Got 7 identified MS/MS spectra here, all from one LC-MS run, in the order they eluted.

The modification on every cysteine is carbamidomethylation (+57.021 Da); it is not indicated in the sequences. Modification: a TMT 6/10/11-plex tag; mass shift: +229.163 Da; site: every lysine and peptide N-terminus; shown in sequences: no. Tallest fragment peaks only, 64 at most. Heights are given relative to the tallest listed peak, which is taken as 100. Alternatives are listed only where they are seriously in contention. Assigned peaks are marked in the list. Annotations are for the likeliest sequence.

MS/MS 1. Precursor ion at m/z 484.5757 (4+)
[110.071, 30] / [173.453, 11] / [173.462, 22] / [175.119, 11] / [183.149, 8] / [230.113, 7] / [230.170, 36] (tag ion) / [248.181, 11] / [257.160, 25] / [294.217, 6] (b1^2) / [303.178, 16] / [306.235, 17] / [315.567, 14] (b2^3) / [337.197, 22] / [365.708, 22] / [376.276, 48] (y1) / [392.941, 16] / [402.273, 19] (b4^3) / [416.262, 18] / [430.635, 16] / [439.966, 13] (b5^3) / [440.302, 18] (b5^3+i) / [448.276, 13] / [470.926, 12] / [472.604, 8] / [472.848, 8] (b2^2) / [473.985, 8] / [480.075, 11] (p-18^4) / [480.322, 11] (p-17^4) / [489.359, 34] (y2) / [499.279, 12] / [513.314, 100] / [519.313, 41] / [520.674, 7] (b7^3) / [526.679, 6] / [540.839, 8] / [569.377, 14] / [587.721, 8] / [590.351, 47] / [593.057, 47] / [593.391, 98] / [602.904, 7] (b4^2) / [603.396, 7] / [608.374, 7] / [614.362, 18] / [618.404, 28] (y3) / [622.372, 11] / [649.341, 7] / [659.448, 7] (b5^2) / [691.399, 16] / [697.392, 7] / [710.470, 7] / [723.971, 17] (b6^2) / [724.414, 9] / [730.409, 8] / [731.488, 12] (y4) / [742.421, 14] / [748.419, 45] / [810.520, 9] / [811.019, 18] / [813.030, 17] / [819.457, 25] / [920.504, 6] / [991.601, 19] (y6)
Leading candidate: KKPYLELK
How sure: confident, 99%
Observed mass: 1934.274 Da

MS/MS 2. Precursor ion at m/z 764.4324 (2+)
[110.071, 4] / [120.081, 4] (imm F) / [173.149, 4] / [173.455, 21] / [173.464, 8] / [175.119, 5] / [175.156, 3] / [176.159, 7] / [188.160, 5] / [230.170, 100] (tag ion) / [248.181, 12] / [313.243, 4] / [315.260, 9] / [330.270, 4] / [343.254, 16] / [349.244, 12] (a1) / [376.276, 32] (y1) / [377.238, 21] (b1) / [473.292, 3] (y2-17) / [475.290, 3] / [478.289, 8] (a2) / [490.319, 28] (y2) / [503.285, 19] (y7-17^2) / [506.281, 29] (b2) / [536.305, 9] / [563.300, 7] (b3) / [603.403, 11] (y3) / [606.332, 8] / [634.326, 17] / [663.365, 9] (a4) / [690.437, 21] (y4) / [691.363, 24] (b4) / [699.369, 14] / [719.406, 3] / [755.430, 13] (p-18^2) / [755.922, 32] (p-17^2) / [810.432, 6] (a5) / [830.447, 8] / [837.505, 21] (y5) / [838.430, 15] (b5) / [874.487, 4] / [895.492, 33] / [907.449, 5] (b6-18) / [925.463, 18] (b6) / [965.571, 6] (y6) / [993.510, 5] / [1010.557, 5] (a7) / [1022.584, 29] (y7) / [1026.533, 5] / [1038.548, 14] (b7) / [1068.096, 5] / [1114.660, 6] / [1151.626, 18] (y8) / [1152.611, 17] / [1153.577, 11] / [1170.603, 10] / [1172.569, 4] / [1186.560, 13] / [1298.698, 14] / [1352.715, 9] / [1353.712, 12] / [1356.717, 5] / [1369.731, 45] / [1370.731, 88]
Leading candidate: FEGQFSINK
How sure: confident, 99%
Observed mass: 1526.850 Da

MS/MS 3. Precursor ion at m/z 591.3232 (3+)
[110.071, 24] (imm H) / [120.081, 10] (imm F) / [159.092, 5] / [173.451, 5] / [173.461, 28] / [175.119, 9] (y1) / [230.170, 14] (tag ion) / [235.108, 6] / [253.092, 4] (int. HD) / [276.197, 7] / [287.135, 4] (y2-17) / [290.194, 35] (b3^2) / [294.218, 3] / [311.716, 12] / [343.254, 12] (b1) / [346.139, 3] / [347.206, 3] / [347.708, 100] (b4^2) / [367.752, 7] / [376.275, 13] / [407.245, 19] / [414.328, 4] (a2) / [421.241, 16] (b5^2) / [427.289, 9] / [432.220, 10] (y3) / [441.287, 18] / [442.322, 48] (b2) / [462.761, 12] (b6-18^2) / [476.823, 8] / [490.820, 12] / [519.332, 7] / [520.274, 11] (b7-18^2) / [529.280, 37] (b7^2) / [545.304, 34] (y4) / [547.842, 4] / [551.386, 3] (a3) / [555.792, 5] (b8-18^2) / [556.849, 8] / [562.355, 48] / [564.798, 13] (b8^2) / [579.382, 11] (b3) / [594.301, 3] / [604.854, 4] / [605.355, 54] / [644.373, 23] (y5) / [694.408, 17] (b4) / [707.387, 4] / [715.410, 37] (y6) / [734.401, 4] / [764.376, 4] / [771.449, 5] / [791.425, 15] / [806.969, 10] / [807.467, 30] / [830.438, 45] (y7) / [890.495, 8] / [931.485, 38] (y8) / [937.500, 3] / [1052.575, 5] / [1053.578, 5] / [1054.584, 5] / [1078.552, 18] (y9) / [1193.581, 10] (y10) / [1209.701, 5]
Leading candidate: LVHDFTDAVIQER
How sure: confident, 99%
Observed mass: 1770.948 Da

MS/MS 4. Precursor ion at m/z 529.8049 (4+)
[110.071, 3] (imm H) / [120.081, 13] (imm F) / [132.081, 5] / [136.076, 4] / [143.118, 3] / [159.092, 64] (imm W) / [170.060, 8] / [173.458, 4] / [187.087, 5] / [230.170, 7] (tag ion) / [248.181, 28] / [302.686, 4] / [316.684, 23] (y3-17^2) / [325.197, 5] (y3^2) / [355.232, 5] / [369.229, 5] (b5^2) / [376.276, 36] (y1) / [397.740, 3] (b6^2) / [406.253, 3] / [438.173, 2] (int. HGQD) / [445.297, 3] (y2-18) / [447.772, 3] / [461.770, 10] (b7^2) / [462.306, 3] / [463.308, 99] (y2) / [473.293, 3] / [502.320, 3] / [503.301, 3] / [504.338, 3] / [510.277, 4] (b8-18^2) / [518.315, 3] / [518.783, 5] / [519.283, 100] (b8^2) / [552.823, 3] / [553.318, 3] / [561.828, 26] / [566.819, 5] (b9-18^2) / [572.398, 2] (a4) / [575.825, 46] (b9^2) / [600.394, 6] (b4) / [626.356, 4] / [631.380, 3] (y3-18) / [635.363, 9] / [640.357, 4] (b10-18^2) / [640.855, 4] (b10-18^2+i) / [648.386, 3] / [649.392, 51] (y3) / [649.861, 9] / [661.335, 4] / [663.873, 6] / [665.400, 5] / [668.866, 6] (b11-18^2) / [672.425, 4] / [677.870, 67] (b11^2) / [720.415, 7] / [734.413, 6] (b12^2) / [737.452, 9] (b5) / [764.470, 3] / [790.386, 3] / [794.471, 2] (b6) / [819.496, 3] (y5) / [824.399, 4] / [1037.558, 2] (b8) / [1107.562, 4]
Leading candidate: LSGLHGQDLFGIWSK
How sure: confident, 99%
Observed mass: 2115.190 Da

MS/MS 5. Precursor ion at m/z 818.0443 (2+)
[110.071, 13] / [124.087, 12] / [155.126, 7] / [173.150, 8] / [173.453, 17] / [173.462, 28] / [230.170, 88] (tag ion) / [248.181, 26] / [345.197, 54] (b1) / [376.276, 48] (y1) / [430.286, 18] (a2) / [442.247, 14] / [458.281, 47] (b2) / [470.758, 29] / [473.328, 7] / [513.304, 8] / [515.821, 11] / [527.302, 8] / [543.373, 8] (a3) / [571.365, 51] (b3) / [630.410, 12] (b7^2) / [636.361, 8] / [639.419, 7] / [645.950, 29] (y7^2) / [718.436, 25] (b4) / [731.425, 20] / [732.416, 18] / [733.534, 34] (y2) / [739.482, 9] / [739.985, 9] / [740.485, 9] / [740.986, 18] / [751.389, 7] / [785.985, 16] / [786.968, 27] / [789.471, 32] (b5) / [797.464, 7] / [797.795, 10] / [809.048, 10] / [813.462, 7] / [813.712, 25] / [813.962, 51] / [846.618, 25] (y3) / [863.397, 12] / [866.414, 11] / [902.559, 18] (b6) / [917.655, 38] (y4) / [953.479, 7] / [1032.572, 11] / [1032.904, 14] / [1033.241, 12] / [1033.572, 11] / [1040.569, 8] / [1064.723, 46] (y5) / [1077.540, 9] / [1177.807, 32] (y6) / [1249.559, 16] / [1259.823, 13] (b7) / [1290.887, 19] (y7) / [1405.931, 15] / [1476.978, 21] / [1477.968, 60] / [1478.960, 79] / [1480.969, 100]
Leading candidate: DIIFAIKK
How sure: confident, 99%
Observed mass: 1634.074 Da

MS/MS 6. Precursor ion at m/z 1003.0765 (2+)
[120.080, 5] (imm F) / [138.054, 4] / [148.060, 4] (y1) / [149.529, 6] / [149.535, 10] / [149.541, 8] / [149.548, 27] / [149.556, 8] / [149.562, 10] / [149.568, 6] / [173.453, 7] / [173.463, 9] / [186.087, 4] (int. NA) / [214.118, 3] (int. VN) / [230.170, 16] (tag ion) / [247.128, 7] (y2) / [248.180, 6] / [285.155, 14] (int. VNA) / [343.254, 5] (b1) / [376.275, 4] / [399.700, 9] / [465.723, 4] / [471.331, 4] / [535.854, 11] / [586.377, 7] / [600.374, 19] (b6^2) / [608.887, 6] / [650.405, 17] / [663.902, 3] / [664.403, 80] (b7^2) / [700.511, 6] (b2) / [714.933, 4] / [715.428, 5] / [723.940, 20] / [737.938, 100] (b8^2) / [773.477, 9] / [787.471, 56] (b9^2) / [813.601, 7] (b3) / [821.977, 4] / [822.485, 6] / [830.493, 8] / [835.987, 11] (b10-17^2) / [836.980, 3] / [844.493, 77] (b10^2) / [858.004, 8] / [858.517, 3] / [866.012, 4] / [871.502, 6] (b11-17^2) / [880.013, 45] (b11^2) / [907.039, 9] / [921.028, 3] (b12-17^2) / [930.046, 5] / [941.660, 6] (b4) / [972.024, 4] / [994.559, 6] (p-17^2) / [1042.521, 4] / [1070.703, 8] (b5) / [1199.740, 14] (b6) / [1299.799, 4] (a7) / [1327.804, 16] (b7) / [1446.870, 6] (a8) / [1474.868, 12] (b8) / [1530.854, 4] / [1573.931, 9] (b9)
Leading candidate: LKLQEEQFVNAVE
How sure: confident, 99%
Observed mass: 2004.138 Da

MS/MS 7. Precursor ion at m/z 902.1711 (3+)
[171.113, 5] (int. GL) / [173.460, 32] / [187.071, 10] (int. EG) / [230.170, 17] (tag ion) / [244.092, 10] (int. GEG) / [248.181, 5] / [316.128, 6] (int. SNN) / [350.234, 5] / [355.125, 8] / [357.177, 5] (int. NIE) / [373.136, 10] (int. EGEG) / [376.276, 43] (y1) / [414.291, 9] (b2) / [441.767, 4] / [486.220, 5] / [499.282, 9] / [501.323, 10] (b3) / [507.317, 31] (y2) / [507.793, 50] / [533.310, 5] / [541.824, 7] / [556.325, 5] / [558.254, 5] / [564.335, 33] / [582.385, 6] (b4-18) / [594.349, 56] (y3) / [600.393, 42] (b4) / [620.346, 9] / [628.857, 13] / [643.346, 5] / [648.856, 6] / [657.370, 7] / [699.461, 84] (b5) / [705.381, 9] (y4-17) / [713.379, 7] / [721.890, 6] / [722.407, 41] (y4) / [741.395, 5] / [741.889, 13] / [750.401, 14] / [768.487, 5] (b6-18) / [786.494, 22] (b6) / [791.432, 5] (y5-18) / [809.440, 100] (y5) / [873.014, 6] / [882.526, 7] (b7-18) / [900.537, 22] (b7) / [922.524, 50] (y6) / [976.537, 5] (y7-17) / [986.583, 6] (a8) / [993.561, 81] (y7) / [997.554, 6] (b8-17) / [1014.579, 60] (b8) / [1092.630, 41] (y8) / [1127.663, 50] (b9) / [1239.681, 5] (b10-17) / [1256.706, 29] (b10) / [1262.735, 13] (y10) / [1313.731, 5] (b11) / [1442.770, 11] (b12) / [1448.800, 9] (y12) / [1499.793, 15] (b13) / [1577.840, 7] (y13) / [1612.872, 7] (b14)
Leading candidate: ALSVVSNNIEGEGLVALSQSMK
How sure: confident, 99%
Observed mass: 2703.491 Da

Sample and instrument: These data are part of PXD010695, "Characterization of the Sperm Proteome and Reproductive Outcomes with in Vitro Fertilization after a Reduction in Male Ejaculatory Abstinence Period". The sample material stems from Homo sapiens. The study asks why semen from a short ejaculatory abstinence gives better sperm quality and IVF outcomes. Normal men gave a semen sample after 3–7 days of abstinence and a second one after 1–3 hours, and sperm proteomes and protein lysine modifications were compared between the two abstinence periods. Recorded for this sample: material: sperm from semen; clinical group: normal. Peptides were produced with trypsin as the protease. Instrument: Orbitrap Fusion, HCD.